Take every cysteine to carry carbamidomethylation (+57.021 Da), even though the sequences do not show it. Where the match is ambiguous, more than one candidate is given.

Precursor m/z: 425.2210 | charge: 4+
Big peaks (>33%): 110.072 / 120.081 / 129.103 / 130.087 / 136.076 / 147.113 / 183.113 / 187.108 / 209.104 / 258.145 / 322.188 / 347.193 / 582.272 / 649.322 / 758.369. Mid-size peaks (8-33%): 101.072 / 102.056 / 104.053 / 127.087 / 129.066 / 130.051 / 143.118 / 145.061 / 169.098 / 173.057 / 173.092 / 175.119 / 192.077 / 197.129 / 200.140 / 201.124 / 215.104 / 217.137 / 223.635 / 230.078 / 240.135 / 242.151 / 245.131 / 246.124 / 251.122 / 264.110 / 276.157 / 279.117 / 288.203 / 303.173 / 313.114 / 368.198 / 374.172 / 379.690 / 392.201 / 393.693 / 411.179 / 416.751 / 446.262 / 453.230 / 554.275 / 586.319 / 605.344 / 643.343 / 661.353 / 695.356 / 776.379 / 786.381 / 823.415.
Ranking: {"AHLMEIQVN(deam)GGTVAEK": "99%"}
Modifications: deamidation on N9
Molecular formula: C72H120N20O25S
Error: +5.6 ppm
Matched intensity: 72%
Taxon: Homo sapiens
Measured neutral mass: 1696.855 Da
Order taken from the database: A1-H2, G10-T12
Peak annotations: 582.272: b(5)+; 187.108: int VN(deam)-CO; 347.193: y(3)+; 322.188: b(3)+; 147.113: y(1)+; 209.104: b(2)+; 183.113: int TV-H2O; 129.103: y(1)-H2O+; 110.072: H immonium; 758.369: y(8)-H2O+; 130.087: y(1)-NH3+; 258.145: y(2)-H2O+; 776.379: y(8)+; 453.230: b(4)+; 101.072: Q immonium; 446.262: y(4)+; 276.157: y(2)+; 695.356: b(6)+; 102.056: E immonium; 643.343: y(7)-H2O+; 823.415: b(7)+; 554.275: a(5)+; 173.057: int N(deam)G; 230.078: int N(deam)GG; 379.690: y(8)-H2O++; 145.061: int N(deam)G-CO; 586.319: y(6)-H2O+; 242.151: int IQ; 217.137: int LM-CO; 215.104: int VN(deam); 245.131: int LM; 661.353: y(7)+; 223.635: y(4)++; 104.053: M immonium; 201.124: int TV

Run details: The biological source of the sample is Homo sapiens. Experimental condition: material: colorectal tissue, microdissected cells (FFPE); clinical group: adenoma. The protease used was trypsin. The fragments were produced by HCD.